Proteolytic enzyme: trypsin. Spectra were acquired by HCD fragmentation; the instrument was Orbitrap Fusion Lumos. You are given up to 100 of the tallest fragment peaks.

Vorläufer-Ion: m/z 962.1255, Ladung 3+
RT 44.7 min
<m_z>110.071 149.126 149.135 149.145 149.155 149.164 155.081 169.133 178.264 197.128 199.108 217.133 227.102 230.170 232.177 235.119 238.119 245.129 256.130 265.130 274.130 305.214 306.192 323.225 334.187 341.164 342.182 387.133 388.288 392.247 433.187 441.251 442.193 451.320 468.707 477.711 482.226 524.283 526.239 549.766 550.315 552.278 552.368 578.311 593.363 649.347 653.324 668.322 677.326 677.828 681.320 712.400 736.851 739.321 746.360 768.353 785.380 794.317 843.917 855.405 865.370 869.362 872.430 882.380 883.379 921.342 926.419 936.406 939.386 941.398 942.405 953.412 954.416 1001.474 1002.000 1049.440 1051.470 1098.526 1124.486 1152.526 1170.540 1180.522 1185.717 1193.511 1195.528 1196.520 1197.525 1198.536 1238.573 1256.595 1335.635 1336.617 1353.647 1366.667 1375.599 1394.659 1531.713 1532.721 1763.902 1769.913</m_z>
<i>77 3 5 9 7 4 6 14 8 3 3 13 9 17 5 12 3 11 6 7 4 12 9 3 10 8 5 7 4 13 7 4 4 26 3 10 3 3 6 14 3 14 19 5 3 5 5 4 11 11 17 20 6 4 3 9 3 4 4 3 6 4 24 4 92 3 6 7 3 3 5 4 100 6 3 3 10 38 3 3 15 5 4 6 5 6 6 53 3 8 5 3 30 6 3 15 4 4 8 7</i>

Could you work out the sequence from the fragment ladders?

With m/z 962.1255 and charge 3+, the precursor has a neutral mass of 2883.355 Da.

y ions: C-terminus first, starting mass water plus a proton (19.018):
y1 451.320: +432.302 = K(+304.21)
y2 552.368: +101.048 = T
y3 712.400: +160.032 = C(+57.02)
y4 872.430: +160.030 = C(+57.02)
y5 1001.474: +129.044 = E
y6 1098.526: +97.052 = P
y8 1256.595: +158.069 = perhaps A + S, or G + T (order unknown)
y9 1353.647: +97.052 = P
Last y ion to MH+: 1530.71 = a stretch that the mass alone does not identify

The b-ion series, read from the N-terminus, with a start of 1.007 (one proton):
b1 392.247: +391.240 = S with the terminal +304.21
b2 552.278: +160.031 = C(+57.02)
b3 681.320: +129.042 = E
b4 768.353: +87.033 = S
b5 883.379: +115.026 = D
b6 954.416: +71.037 = A
b7 1051.470: +97.054 = P
b8 1198.536: +147.066 = F
b10 1394.659: +196.123 = perhaps P + V (order unknown)
b11 1531.713: +137.054 = H

Partial sequence: [TMTpro]-SC[Carbamidomethyl]ESDAPF(196.123 Da)HP(158.069 Da)PEC[Carbamidomethyl]C[Carbamidomethyl]TK[TMTpro].

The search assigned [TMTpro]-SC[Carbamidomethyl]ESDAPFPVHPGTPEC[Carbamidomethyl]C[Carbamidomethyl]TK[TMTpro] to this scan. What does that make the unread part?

196.123 = PV (calculated 196.121)
158.069 = GT (calculated 158.069)
The whole peptide comes to 2883.349 Da, against 2883.355 measured.

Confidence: 0.99
Explained peaks: 451.32 is y1, 552.37 is y2, 712.40 is y3, 872.43 is y4, 1001.47 is y5, 1098.53 is y6, 549.77 is y6(2+), 1256.60 is y8, 1353.65 is y9, 677.33 is y9(2+), 843.92 is y12(2+), 392.25 is b1, 552.28 is b2, 681.32 is b3, 768.35 is b4, 883.38 is b5, 954.42 is b6, 1051.47 is b7, 1198.54 is b8, 1394.66 is b10, 1531.71 is b11, 855.41 is y4-NH3, 1238.57 is y8-H2O, 1335.64 is y9-H2O, 1336.62 is y9-NH3, 668.32 is y9-H2O(2+), 736.85 is y10-H2O(2+), 865.37 is b5-H2O, 936.41 is b6-H2O, 1180.52 is b8-H2O, 524.28 is a2, 653.32 is a3, 926.42 is a6, 1170.54 is a8, 1366.67 is a10, 155.08 is PG internal, 169.13 is PV-CO internal, 197.13 is PV internal, 199.11 is TP internal, 217.13 is PF-CO internal, 227.10 is PE internal, 235.12 is HP internal, 238.12 is PGT-H2O internal, 245.13 is PF internal, 256.13 is PGT internal, 334.19 is PVH internal, 342.18 is PFP internal, 387.13 is PEC[Carbamidomethyl] internal, 441.25 is PFPV internal, 482.23 is PGTPE internal, 578.31 is PFPVH internal, 110.07 is imm(H), 305.21 is tag ion, 677.83 is y9(2+) isotope, 1532.72 is b11 isotope